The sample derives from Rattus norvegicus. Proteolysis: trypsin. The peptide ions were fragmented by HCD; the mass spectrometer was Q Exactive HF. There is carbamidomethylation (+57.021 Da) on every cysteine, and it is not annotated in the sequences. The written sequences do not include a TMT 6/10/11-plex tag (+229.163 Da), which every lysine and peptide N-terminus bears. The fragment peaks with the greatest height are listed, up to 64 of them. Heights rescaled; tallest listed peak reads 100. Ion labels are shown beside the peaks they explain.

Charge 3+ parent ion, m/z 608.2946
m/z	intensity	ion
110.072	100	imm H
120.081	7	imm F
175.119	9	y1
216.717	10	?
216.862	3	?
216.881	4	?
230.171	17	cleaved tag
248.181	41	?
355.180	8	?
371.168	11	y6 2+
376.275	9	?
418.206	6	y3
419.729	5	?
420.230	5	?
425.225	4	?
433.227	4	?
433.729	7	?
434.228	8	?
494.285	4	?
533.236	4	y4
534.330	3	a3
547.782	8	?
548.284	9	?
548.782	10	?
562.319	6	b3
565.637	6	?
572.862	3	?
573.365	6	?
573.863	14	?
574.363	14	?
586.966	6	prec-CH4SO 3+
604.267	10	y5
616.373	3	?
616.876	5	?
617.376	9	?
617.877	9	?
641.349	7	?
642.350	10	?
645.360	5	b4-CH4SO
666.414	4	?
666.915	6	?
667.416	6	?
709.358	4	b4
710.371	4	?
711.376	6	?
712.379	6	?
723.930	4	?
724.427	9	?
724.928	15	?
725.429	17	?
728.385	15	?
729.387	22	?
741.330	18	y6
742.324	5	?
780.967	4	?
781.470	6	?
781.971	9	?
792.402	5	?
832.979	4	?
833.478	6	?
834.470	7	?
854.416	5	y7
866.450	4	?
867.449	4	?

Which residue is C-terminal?
It is arginine (R).

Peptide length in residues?
Peptide length = 13 residues.

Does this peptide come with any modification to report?
Reportable modification: yes; oxidation on M4 and oxidation on M5.

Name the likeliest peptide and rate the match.
1. NAFM(ox)M(ox)LIHADQDR [0.90]

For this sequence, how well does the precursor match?
The theoretical value, m/z 608.2974, yields a relative error of -4.7 ppm.

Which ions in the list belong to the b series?
b3 and b4.

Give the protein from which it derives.
Coatomer subunit beta (Copb1, P23514), residues 192 to 204.